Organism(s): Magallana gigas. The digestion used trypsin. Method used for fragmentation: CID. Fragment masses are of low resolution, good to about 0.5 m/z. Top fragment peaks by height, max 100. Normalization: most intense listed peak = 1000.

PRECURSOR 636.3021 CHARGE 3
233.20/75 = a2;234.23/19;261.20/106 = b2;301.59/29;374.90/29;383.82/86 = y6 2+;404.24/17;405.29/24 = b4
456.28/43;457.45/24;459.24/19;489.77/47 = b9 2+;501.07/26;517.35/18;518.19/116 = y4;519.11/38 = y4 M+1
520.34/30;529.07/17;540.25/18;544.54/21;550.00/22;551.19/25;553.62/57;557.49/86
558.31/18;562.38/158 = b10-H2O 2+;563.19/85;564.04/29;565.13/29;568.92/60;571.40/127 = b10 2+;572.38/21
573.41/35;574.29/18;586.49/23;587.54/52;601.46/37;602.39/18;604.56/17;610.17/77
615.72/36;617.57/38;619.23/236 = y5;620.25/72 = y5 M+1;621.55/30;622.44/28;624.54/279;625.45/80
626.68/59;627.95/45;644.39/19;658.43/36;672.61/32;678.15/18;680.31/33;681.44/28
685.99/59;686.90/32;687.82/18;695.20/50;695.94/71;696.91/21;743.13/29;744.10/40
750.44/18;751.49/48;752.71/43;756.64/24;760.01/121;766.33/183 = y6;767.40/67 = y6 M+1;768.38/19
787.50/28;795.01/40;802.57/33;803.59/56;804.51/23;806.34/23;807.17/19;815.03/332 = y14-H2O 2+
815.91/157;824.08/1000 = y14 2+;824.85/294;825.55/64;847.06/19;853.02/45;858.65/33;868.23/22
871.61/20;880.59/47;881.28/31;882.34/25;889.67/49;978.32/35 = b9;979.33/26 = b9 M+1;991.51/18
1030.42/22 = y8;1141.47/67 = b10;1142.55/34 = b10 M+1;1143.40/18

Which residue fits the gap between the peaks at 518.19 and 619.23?
Observed 101.04, residue mass 101.05, matched to threonine (T).

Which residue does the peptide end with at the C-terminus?
Arginine (R)

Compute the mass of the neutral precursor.
Computed: 1905.884 Da. Method: (m/z − 1.00728) × 3.

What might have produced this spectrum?
FLGSDNKDTYFTNTQR (almost certain, 99%)

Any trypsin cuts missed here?
1, C-terminal to K7.

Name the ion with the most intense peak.
It is y14 2+ at m/z 824.08: the last 14 residues (GSDNKDTYFTNTQR), charge 2+.